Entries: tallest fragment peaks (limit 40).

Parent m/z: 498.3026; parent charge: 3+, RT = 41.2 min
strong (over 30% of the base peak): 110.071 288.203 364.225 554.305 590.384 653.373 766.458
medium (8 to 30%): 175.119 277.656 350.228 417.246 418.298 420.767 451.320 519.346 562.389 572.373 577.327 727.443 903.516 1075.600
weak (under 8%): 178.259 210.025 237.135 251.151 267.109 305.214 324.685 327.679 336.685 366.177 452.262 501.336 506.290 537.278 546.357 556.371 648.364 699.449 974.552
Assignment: [+304.2071]-ITAHLVHELR, 0.99
Modified residues: a TMTpro tag on the N-terminus
Explained intensity: 87%
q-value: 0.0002
Protein: 3-ketoacyl-CoA thiolase, mitochondrial (Acaa2, Q8BWT1)
Taxon: Mus musculus
Precursor neutral mass: 1491.886 Da
Peak labels:
imm. H 110.071
y1+ 175.119
int. VH 237.135
int. HL 251.151
int. HE 267.109
y4++ 277.656
y2+ 288.203
tag ion 305.214
b4++ 364.225
int. VHE 366.177
y3+ 417.246
b1+ 418.298
b5++ 420.767
y7++ 452.262
b2-H2O+ 501.336
b2+ 519.346
y4-NH3+ 537.278
y4+ 554.305
a3+ 562.389
b3-H2O+ 572.373
b3+ 590.384
y5+ 653.373
a4+ 699.449
b4+ 727.443
y6+ 766.458
y7+ 903.516
y8+ 974.552
y9+ 1075.600

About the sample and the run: The sample derives from Mus musculus. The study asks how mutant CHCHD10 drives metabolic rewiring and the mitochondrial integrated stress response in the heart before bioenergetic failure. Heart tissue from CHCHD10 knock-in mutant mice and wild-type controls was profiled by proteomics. Conditions of this sample: material: heart. Cleavage enzyme: trypsin. These are HCD spectra acquired on Orbitrap Fusion Lumos.